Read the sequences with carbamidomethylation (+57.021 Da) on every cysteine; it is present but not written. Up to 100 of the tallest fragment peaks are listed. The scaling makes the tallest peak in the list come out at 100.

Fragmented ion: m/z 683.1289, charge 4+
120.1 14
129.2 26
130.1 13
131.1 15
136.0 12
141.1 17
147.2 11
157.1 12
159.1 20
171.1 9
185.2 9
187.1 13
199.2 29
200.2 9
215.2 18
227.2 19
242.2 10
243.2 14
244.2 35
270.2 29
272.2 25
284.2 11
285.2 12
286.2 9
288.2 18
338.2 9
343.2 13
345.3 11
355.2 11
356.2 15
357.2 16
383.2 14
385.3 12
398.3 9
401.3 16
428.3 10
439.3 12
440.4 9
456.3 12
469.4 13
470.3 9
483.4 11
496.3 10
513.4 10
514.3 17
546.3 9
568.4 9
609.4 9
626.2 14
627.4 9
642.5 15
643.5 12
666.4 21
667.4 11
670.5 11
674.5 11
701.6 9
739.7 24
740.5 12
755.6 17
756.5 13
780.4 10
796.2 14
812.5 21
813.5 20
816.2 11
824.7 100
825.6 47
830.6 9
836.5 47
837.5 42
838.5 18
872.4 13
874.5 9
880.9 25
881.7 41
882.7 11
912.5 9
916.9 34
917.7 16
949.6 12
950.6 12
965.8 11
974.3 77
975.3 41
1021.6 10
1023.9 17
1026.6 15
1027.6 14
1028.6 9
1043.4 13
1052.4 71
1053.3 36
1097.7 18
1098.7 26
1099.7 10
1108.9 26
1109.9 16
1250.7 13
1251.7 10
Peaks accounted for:
| m/z | ion |
|---|---|
| 129.2 | y1-H2O |
| 131.1 | a2 |
| 136.0 | imm Y |
| 141.1 | b2-H2O |
| 147.2 | y1 |
| 159.1 | b2 |
| 227.2 | y2-NH3 |
| 244.2 | y2 |
| 288.2 | b3 |
| 345.3 | y3 |
| 383.2 | b4-H2O |
| 401.3 | b4 |
| 496.3 | b5-H2O |
| 514.3 | b5 |
| 568.4 | y5-H2O |
| 666.4 | b7-H2O |
| 667.4 | b7-H2O isotope |
| 701.6 | y6 |
| 739.7 | y12(2+) or y20(3+) |
| 796.2 | y13(2+) |
| 812.5 | y7-H2O |
| 824.7 | y14(2+) |
| 830.6 | y7 |
| 916.9 | y16(2+) |
| 950.6 | b18(2+) |
| 974.3 | y17(2+) |
| 1023.9 | y18(2+) |
| 1052.4 | y19(2+) |
| 1108.9 | y20(2+) |
| 1250.7 | y10 |
| 1251.7 | y10 isotope |
Candidate: GTELLLGVDALGLNIYEKEDKLTPK (99%)
Mods: none
Chemical formula: C123H205N29O40
Theoretical neutral mass: 2728.4899 Da
Precursor mass error: -1.2 ppm
Bonds covered: 16 of 24
Protein: FERM domain-containing protein (A0A913X903)
Protein's organism: Exaiptasia diaphana

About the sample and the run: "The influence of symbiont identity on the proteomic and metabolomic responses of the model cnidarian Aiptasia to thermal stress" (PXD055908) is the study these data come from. This one is from Exaiptasia diaphana. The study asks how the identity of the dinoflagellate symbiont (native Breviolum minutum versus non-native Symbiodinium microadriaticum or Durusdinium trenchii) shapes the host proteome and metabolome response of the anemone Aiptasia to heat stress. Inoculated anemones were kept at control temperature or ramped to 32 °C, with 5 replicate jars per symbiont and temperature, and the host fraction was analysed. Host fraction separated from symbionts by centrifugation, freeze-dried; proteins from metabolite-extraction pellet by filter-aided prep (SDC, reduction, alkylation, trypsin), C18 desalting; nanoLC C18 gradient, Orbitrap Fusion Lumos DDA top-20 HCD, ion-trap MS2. Sample details: material: host tissue fraction (symbionts removed). Peptides were generated by digestion with trypsin. Acquisition details: instrument Orbitrap Fusion Lumos, fragmentation HCD. The fragment scans are low resolution (about ±0.5 m/z).